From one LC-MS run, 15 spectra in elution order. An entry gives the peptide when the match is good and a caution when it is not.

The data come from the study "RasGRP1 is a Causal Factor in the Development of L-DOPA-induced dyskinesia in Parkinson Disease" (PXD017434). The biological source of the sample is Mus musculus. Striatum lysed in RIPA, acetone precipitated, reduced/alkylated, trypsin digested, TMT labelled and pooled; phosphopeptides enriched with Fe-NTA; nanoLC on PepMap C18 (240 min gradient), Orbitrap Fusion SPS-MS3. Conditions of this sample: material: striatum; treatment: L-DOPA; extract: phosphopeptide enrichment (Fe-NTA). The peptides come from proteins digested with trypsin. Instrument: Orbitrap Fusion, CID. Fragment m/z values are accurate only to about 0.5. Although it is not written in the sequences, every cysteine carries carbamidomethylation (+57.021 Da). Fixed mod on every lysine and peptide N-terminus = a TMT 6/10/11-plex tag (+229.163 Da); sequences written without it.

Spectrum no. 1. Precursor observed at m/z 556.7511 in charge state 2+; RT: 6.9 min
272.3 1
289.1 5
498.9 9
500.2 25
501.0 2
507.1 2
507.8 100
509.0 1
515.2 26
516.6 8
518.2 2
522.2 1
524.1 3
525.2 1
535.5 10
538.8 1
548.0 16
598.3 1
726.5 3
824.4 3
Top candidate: SNS[+79.9663]PENR
Assignment confidence: 25%
Not ruled out: anything else (75%)
Ions assigned: 515.2 -> y_4, 598.3 -> b_3, 824.4 -> b_5, 500.2 -> b_3-98, 726.5 -> b_5-98, 507.8 -> precursor-98^2, 548.0 -> precursor-18^2, 501.0 -> b_3-98 isotope

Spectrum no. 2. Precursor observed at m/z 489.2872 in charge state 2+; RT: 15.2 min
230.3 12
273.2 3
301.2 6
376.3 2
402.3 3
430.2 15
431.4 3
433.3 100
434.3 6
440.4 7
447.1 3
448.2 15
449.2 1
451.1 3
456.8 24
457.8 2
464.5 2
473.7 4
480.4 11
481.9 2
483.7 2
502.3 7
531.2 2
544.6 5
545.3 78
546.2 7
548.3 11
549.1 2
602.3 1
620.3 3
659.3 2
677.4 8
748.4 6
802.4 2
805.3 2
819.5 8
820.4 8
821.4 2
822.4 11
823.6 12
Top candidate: unidentified

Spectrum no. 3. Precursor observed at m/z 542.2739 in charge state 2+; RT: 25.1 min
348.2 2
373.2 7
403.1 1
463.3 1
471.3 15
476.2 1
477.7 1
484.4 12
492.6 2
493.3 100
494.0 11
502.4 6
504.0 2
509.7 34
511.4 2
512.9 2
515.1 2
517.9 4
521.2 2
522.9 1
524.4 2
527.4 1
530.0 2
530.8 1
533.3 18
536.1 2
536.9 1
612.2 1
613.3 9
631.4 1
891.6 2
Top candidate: unassigned

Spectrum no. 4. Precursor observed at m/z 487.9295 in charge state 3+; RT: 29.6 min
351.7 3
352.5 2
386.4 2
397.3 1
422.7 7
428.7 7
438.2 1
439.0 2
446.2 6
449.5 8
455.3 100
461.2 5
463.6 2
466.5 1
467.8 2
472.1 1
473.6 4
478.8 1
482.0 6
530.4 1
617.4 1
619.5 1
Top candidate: SHYEEGPGK
Assignment confidence: 50%
Not ruled out: anything else (50%)
Ions assigned: 482.0 -> precursor-18^3

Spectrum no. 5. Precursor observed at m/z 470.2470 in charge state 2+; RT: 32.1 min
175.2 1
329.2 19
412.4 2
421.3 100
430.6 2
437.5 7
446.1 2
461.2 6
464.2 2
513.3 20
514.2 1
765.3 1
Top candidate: no peptide assigned

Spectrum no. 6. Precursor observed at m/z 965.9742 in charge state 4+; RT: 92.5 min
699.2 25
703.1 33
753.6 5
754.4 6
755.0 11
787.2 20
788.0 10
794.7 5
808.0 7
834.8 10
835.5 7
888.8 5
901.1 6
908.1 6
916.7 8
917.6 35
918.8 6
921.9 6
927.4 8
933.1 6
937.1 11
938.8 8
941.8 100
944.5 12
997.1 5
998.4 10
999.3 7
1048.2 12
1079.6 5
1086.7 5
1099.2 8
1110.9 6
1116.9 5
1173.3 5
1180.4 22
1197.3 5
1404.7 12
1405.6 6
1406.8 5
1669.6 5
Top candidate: no reliable match

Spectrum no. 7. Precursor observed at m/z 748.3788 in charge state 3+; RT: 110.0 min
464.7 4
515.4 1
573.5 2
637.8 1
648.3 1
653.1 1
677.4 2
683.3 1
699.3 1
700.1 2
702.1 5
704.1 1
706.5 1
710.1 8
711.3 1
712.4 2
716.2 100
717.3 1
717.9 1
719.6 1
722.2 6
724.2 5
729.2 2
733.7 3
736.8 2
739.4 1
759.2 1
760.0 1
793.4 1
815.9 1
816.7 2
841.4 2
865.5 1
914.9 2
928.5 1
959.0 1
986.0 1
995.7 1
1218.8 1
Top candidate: unknown

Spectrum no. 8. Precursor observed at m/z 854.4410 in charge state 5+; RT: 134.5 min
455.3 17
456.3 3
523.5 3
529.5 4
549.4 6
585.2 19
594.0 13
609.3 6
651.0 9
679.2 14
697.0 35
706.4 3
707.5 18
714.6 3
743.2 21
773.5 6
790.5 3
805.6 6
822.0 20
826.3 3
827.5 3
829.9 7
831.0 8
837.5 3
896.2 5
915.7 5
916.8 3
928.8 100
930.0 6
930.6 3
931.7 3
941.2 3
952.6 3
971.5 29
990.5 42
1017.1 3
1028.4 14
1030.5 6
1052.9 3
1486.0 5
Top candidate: no confident match

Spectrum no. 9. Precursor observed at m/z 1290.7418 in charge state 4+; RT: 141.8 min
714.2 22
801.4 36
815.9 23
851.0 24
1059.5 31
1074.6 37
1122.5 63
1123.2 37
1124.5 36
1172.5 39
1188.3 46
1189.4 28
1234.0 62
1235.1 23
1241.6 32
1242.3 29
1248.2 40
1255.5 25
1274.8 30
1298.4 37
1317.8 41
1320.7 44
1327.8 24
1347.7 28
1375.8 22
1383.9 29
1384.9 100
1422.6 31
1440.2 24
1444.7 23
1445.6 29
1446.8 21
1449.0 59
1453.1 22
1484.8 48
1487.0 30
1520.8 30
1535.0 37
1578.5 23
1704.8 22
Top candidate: unassigned

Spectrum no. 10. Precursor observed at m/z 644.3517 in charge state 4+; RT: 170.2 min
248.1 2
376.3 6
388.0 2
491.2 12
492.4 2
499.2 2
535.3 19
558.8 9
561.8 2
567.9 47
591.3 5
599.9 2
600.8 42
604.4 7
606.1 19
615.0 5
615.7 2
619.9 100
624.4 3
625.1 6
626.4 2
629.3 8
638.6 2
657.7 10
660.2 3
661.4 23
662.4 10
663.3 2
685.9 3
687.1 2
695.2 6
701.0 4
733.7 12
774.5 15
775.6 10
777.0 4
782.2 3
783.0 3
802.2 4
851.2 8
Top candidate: unknown

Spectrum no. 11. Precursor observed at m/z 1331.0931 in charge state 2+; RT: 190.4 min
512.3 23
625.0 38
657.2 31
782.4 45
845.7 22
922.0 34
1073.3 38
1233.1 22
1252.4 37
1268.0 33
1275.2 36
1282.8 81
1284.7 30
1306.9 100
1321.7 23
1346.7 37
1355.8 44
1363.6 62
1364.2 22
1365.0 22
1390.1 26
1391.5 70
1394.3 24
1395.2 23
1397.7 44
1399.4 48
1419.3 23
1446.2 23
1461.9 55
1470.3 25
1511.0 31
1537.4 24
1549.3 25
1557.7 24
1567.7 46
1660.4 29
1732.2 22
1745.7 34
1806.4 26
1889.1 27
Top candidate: unassigned

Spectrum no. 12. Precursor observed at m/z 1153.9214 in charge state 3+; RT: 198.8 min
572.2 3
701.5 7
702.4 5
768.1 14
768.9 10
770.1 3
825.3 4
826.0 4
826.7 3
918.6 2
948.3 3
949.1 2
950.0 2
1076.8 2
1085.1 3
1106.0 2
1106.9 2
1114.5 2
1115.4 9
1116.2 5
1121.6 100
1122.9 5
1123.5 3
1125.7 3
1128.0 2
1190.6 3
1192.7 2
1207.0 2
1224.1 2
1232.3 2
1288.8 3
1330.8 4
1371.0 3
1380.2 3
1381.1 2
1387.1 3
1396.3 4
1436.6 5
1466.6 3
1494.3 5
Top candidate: unknown

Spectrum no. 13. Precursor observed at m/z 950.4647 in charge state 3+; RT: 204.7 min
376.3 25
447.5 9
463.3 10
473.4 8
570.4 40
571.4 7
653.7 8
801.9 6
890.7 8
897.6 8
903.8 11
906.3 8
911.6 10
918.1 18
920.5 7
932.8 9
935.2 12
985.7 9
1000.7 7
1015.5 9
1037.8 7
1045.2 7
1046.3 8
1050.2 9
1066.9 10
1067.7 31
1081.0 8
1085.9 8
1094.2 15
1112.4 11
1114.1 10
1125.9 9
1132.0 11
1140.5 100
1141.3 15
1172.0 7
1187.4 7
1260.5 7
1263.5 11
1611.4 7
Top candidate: CNSLAFGGYLSEVVEENT[+79.9663]PPK
Assignment confidence: 50%
Not ruled out: CNSLAFGGYLS[+79.9663]EVVEENTPPK (20%); CNSLAFGGY[+79.9663]LSEVVEENTPPK (10%); CNS[+79.9663]LAFGGYLSEVVEENTPPK (5%)
Localization is not certain.
Protein match: Ubiquitin carboxyl-terminal hydrolase CYLD (Cyld, Q80TQ2)
Residues: 554-574
Taxon: Mus musculus
Ions assigned (first sequence): 376.3 -> y_1, 473.4 -> y_2, 570.4 -> y_3, 1037.8 -> y_16^2, 1050.2 -> b_17^2, 1140.5 -> b_18^2, 1081.0 -> y_18-98^2, 918.1 -> precursor-98^3, 571.4 -> y_3 isotope

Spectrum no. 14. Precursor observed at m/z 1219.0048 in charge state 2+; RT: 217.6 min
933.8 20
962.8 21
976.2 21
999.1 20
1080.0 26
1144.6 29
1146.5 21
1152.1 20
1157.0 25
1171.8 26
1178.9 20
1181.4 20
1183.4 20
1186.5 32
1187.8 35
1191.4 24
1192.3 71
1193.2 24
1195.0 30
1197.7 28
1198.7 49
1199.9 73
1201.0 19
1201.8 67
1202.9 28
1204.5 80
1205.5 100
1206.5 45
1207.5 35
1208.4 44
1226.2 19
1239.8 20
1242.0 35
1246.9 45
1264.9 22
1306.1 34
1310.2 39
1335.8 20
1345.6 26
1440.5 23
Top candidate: not identified

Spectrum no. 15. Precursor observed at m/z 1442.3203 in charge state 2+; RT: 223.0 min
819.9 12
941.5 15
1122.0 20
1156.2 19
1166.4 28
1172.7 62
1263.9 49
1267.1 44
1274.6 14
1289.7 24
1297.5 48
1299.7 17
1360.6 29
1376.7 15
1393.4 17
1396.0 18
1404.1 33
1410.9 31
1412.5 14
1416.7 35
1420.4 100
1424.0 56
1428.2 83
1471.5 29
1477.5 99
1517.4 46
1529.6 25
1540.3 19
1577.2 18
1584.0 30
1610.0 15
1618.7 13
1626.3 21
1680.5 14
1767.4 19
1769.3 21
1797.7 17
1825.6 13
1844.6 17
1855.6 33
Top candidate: unidentified